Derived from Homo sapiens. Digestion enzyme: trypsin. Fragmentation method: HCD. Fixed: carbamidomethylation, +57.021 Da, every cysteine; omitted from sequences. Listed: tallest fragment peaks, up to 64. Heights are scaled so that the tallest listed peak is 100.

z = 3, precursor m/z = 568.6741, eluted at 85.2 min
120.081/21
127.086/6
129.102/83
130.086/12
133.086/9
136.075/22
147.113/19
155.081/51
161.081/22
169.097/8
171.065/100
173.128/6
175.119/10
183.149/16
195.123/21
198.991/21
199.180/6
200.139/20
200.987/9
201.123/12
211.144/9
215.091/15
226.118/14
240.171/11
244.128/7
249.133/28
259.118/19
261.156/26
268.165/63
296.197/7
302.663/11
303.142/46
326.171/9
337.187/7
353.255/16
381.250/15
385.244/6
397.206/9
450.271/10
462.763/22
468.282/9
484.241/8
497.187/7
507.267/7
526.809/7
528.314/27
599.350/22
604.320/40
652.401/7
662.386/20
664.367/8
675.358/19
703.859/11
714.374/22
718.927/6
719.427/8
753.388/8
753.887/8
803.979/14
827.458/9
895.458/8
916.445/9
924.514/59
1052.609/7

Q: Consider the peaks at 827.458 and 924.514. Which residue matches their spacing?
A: Delta = 97.056; match: proline (P) (residue mass 97.053).

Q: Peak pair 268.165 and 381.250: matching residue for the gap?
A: Peak-to-peak difference 113.085; matches leucine or isoleucine (L/I), residue mass 113.084.

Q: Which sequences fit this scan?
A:
* PGLLSLAKPLDAPAVNK - confident

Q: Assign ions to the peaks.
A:
ion	m/z
a2	127.086
y1-H2O	129.102
y1-NH3	130.086
y1	147.113
b2	155.081
a3	240.171
y2-NH3	244.128
y2	261.156
b3	268.165
internal PLD	326.171
a4	353.255
b4	381.250
internal LSLA	385.244
internal PLDA	397.206
b5-H2O	450.271
y9++	462.763
b5	468.282
y10++	526.809
y5	528.314
y6	599.350
b7	652.401
y13++	662.386
y7	714.374
y14++	718.927
y14++ isotope	719.427
y16++	803.979
y8	827.458
y9	924.514
y10	1052.609